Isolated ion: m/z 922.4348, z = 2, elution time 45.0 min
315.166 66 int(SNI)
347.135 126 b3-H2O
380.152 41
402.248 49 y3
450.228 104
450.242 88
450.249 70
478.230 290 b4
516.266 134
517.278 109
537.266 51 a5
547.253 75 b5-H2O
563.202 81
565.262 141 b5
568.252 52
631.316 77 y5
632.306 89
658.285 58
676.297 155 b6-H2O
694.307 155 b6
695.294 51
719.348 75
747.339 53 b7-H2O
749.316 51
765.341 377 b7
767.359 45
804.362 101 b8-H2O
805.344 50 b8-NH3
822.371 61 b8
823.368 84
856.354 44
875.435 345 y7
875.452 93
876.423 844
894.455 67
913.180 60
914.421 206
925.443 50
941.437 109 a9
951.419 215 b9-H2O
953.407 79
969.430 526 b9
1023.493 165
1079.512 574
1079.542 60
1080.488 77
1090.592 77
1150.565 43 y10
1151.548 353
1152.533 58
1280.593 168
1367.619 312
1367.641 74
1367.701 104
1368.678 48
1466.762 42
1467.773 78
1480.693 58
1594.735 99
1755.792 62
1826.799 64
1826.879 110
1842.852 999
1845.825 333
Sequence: YSNISEAGFPFDNNIR [99%]
Modified residues: none
Monoisotopic mass: 1842.8537 Da
Mass error: +0.7 ppm
Share of listed intensity explained: 32%
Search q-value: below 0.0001
Measured neutral mass: 1842.855 Da
Residues whose order the peaks leave open: Y1-I4, P10-F11, D12-N13, N14-R16

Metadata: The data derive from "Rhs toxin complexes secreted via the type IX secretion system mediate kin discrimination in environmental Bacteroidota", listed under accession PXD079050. Organism of origin: Chryseobacterium nematophagum. Experimental condition: material: culture supernatant (secreted proteins); genotype: wild type; time: overnight culture; extract: TCA precipitation. Protein digestion was performed with trypsin. Measurements were performed with timsTOF HT as the instrument.